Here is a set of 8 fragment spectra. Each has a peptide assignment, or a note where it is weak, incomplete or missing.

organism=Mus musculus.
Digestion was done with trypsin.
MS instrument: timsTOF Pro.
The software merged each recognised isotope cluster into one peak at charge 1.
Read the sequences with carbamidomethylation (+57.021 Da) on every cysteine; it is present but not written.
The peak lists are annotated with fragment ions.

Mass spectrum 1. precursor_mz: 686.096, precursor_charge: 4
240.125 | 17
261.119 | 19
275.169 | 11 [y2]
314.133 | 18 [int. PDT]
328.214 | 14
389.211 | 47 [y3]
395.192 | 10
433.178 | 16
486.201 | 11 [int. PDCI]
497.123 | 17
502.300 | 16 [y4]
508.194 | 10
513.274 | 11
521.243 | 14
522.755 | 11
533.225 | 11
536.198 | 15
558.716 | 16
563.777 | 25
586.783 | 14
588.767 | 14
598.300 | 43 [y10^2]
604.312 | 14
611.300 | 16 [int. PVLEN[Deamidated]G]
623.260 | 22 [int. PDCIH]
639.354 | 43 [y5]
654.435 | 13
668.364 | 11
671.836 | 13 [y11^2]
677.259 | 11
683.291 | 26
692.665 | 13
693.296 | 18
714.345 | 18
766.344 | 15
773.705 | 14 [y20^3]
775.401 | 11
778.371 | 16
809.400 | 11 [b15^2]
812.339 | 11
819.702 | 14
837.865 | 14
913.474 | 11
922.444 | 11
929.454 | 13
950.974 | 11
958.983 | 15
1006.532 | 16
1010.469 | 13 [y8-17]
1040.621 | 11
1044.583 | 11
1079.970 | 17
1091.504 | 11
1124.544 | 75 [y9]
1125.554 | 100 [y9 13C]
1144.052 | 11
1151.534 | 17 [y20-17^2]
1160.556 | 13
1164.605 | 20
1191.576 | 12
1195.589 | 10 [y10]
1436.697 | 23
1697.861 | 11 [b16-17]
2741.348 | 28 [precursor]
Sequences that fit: {"LPVLEN[Deamidated]GKPDTSFFAPDCIHLNQK": "strong, 90%"}

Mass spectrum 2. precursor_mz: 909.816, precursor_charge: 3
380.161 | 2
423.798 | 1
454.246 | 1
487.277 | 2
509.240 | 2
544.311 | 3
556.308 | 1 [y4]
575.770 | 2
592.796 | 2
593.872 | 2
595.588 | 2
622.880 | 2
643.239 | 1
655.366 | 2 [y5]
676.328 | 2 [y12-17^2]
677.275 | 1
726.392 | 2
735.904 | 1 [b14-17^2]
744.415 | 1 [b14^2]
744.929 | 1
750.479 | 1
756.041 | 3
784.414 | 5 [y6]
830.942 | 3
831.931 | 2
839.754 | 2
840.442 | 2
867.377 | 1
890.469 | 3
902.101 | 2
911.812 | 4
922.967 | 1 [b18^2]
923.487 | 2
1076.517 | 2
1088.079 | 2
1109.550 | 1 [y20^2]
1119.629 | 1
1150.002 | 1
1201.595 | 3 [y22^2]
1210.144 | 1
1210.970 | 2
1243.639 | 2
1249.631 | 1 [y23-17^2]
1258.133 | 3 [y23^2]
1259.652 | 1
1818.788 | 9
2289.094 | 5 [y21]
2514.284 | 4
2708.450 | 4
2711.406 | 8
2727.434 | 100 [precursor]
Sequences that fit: {"LVLLAERPHGVSSQGN[Deamidated]GQVEVMLHR": "moderate, 80%", "LVLLAERPHGVSSQGNGQ[Deamidated]VEVMLHR": "very weak, 10%"}

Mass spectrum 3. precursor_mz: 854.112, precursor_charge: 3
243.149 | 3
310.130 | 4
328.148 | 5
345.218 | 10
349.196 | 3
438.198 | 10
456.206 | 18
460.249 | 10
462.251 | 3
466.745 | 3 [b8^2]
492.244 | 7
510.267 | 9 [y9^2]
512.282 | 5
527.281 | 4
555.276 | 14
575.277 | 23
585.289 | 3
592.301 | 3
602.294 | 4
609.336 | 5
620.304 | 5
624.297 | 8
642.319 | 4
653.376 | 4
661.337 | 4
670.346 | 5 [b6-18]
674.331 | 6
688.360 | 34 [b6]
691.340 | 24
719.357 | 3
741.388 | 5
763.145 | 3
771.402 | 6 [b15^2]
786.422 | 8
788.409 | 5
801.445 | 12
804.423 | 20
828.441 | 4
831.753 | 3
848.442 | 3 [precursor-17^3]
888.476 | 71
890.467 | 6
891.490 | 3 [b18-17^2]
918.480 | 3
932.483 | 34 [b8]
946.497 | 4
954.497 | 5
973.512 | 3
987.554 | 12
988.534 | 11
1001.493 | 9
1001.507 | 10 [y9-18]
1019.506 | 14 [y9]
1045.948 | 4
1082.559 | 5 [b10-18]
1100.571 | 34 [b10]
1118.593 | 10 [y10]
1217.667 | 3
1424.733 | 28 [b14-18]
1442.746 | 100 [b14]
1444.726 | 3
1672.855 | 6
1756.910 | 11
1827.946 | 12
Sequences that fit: {"ESITRTSR[Deamidated]APAVATVGSICDLNLK": "weak, 40%"}

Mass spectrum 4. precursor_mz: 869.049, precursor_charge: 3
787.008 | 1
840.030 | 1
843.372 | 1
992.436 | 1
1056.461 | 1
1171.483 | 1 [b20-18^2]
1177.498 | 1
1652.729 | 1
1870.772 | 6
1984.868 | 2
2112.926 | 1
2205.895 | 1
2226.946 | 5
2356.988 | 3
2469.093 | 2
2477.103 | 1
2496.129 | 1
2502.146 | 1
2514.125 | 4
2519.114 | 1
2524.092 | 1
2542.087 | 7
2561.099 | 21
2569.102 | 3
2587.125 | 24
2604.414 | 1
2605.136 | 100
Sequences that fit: {"EIRPLAFECDTLDNNEM[Oxidation]VASVK + a calcium ion in place of two protons (+37.947 Da) (site open)": "very weak, 20%", "EIRP[Oxidation]LAFECDTLDNNEMVASVK + a calcium ion in place of two protons (+37.947 Da) (site open)": "very weak, 10%"}

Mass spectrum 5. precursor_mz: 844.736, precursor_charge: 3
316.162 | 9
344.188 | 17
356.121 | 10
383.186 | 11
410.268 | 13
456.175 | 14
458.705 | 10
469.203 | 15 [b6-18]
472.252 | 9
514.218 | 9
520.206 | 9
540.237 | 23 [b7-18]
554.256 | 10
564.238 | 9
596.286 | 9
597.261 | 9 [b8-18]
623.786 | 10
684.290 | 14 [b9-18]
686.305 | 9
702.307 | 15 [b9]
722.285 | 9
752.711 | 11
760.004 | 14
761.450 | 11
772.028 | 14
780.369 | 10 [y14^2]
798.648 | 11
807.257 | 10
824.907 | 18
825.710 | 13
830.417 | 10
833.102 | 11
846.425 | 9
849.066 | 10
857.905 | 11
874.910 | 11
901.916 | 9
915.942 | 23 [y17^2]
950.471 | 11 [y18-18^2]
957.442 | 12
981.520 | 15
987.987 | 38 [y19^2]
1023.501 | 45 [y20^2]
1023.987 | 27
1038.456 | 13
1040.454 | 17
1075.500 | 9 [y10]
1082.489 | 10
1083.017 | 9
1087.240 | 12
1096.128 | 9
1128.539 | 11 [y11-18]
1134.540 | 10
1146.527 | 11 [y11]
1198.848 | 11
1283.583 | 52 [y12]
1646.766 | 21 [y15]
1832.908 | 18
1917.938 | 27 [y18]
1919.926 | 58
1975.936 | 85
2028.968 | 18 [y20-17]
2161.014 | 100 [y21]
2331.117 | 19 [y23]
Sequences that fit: {"GGSGLN[Deamidated]AGSALSYIHANHFTEAGGSR": "moderate, 70%", "GGSGLNAGSALSYIHANHFTEAGGSR via the M+1 peak": "very weak, 15%"}

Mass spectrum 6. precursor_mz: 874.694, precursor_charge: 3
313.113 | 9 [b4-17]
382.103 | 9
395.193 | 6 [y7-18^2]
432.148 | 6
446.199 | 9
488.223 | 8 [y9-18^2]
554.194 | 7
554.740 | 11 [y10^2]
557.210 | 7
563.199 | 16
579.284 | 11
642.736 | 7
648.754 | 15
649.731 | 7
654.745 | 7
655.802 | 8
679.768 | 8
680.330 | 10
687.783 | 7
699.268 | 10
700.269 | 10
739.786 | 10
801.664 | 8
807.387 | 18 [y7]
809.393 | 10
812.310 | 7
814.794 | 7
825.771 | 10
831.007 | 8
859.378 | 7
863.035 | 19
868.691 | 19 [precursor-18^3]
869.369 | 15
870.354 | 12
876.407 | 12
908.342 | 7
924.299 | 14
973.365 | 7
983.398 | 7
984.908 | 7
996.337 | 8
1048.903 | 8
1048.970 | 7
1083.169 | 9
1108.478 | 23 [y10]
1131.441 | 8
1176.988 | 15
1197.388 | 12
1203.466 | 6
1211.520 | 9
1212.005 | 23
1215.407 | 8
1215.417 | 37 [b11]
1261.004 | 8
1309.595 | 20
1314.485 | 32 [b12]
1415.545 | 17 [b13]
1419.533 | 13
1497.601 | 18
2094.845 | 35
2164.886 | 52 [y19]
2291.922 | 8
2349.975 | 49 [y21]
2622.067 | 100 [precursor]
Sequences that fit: {"NSAGQAECSCQVTVDDAQTSENTK plus a sodium ion in place of a proton (+21.982 Da), site not determined": "weak, 40%"}

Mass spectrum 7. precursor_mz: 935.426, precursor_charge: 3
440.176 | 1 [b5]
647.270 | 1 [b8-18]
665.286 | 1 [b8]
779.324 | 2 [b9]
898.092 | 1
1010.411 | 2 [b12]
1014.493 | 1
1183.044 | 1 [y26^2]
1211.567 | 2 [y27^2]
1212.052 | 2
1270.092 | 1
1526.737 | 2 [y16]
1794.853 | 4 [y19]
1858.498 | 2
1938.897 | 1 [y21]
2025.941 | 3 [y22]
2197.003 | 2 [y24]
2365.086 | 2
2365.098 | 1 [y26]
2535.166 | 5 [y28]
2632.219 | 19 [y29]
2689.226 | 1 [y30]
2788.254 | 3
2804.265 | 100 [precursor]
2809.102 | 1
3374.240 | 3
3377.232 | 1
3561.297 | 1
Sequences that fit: {"DGPP[Oxidation]GPAGNSGSPGNP[Oxidation]GIAGP[Oxidation]KGDAGQP[Oxidation]GEK": "very weak, 20%", "DGPP[Oxidation]GPAGNSGSP[Oxidation]GNP[Oxidation]GIAGPKGDAGQP[Oxidation]GEK": "very weak, 15%"}

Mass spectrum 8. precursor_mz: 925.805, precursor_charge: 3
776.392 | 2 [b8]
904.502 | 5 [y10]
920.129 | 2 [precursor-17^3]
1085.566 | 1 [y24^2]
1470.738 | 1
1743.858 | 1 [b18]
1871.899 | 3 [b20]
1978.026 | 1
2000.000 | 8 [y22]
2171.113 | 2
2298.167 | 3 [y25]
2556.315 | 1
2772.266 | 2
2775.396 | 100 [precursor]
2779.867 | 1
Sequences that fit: {"GYSGLQGLPGLAGLHGDQGAPGPVGPAGPR with a sodium ion in place of a proton (+21.982 Da) (unlocalised)": "weak, 40%"}